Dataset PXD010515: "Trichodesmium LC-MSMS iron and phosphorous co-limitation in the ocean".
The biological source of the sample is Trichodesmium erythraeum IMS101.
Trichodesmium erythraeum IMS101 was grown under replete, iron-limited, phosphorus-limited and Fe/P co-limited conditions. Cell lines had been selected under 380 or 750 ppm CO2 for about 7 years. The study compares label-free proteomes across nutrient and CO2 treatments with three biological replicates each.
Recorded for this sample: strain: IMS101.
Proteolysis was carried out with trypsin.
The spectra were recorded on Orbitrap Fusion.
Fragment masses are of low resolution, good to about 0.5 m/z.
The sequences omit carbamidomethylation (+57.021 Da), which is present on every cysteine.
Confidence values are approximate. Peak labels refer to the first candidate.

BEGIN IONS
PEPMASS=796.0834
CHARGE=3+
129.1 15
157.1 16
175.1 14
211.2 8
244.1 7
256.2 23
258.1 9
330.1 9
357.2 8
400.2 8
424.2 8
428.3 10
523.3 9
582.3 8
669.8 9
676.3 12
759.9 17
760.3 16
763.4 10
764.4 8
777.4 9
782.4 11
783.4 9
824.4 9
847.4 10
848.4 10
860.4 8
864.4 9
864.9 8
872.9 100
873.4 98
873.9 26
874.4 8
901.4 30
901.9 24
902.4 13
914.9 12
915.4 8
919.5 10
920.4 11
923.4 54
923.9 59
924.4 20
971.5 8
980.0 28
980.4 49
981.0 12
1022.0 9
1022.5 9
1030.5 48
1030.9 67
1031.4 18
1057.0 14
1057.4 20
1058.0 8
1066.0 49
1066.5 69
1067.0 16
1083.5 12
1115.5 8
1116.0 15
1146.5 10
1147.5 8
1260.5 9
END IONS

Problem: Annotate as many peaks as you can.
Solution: 175.1 = y1 +R; 763.4 = y6; 919.5 = y7 +R; 759.9 = y12++; 824.4 = y13++ +E; 872.9 = y14++ +P; 923.9 = y15++ +T; 980.4 = y16++ +L; 1030.9 = y17++ +T; 1066.5 = y18++ +A; 1116.0 = y19++ +V; 777.4 = y20+++ +V; 157.1 = b2 +GV; 256.2 = b3 +V; 428.3 = b5 +AT; 357.2 = y3-H2O; 1146.5 = y9-NH3; 523.3 = b6-H2O; 129.1 = a2; 1147.5 = y9-NH3 iso1

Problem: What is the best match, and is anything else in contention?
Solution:
#1 GVVATLTPEQLNEDRLQFAER (99%)